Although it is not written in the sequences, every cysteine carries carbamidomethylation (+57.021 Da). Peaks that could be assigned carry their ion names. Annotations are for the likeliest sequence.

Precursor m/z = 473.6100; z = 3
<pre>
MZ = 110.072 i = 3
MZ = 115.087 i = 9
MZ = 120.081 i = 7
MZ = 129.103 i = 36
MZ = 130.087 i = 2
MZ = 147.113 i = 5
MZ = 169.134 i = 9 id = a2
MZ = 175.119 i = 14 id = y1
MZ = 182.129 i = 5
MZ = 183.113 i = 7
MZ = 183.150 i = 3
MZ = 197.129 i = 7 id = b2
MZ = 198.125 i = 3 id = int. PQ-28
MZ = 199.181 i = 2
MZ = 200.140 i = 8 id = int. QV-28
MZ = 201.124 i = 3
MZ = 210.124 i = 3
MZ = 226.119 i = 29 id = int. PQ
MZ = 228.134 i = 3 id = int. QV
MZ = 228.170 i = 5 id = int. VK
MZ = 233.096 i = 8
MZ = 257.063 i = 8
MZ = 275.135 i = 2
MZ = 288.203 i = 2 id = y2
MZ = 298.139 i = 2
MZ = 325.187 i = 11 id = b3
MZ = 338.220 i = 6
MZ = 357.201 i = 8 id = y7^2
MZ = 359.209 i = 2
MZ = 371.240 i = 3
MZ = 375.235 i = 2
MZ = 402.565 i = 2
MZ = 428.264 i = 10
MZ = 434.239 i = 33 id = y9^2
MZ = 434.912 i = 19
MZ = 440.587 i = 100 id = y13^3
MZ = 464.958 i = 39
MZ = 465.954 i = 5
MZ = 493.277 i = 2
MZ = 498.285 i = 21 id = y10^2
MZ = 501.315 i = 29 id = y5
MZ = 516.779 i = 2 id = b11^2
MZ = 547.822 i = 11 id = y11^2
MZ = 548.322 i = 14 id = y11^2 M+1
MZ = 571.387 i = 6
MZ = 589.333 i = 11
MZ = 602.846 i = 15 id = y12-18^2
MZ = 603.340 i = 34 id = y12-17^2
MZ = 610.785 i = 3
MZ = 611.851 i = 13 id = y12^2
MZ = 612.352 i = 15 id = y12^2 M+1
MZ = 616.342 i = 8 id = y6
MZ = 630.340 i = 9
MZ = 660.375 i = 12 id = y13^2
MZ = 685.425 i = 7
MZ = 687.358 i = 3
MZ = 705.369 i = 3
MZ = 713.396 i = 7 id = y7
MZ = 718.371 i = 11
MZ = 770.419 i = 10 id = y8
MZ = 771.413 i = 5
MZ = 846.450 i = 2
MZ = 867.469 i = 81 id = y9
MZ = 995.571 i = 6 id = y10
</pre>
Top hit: VPQVKPGPDGGVLR
Probability: 0.99
Chemical formula: C63H107N19O18
Calculated mass: 1417.8041 Da
Bond coverage: 12 of 13
Order not shown by the fragments: none

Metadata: Organism(s): Homo sapiens. Which fragmentation method? HCD.